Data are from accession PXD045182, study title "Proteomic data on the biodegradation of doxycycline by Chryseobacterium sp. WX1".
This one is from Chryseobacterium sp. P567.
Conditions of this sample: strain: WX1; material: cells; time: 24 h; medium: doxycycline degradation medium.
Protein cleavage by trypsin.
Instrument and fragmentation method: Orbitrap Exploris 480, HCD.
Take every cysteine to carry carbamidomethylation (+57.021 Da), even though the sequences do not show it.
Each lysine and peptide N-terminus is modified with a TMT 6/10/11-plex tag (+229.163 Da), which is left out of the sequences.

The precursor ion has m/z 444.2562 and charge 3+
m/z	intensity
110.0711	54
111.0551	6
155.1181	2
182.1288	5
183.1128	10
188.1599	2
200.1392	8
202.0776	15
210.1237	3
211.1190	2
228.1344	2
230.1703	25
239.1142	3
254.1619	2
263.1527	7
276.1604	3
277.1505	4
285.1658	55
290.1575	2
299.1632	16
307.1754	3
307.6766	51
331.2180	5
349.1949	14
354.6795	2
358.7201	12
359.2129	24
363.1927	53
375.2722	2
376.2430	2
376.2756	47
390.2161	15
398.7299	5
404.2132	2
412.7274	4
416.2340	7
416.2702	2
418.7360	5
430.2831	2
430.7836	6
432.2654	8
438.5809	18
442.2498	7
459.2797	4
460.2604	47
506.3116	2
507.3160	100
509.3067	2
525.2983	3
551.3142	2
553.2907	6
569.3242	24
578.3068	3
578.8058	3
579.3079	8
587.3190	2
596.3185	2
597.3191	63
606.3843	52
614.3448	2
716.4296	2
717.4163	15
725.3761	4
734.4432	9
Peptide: ETHQVMK
Assignment confidence: firm
Mods: only the fixed ones; Intensity explained: 70%; Bond coverage: 6 of 6; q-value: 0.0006; Order not shown by the fragments: none
Ions assigned: 376.2756: y1, 507.3160: y2, 254.1619: y2^2, 606.3843: y3, 734.4432: y4, 359.2129: b1, 460.2604: b2, 597.3191: b3, 299.1632: b3^2, 725.3761: b4, 363.1927: b4^2, 412.7274: b5^2, 716.4296: y4-H2O, 717.4163: y4-NH3, 442.2498: b2-H2O, 579.3079: b3-H2O, 290.1575: b3-H2O^2, 354.6795: b4-NH3^2, 404.2132: b5-NH3^2, 331.2180: a1, 432.2654: a2, 569.3242: a3, 438.5809: prec-NH3^3, 200.1392: int(QV-CO), 211.1190: int(TH-CO), 228.1344: int(QV), 239.1142: int(TH), 110.0711: imm H, 230.1703: cleaved tag